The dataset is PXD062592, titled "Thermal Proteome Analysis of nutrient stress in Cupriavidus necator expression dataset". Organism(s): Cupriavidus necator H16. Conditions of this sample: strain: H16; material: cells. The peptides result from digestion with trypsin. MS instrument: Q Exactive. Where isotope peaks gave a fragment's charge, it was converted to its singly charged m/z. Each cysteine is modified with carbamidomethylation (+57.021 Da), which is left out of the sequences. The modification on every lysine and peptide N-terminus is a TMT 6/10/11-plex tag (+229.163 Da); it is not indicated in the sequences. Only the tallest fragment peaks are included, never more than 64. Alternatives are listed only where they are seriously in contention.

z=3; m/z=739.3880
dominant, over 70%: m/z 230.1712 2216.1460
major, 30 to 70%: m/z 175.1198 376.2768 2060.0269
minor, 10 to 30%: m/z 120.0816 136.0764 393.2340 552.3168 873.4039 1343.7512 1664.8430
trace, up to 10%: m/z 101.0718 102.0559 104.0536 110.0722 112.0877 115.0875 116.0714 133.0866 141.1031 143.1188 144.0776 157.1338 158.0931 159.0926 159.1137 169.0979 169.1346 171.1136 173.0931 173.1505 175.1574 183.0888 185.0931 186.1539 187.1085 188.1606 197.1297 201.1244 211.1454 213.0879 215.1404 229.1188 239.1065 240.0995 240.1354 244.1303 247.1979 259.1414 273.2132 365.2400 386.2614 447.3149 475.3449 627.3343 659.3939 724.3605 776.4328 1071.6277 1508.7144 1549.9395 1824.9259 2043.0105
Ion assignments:
175.1198  y1 +R
552.3168  y4 +YIT
724.3605  y6 +GD
1343.7512  y9 +VYK
393.2340  b1 +Y
627.3343  b3 +SF
873.4039  b5 +MD
1664.8430  b10
158.0931  y1-NH3
259.1414  y2-NH3
365.2400  a1
2216.1460  precursor
104.0536  immonium M
112.0877  immonium R-NH3
120.0816  immonium F
136.0764  immonium Y
230.1712  cleaved tag
Ranking:
- YSFMDVYKGDYITR | 90%
Mods: only the fixed ones
Theoretical neutral mass: 2215.1389 Da
Precursor error: +1.5 ppm
Bond coverage: 6 of 13
Protein: enoyl-CoA hydratase (H16_A3307, Q0K6J5)
Residues: 73-86
Taxon: Cupriavidus necator
Order not shown by the fragments: S2-F3, M4-D5, V6-K8, G9-D10, Y11-T13